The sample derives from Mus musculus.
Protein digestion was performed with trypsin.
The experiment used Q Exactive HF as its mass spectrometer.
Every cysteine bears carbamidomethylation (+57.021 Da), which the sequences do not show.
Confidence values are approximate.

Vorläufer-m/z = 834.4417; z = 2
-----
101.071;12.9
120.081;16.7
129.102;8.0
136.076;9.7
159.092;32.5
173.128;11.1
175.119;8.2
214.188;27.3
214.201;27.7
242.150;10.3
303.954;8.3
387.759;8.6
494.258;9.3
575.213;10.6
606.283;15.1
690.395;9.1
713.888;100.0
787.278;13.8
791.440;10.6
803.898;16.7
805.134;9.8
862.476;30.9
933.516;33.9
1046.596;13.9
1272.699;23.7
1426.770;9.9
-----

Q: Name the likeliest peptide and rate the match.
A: GPSPGPELAATPASIFR
Confidence: 99%

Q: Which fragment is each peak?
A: 175.119 = y1 | 690.395 = y6 | 791.440 = y7 | 862.476 = y8 | 933.516 = y9 | 1046.596 = y10 | 1272.699 = y12 | 1426.770 = y14 | 713.888 = y14^2+ | 494.258 = internal PGPEL | 120.081 = imm F

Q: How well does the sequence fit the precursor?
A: By calculation the m/z is 834.4412, which means an error of +0.6 ppm.

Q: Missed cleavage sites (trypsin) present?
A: The peptide contains none.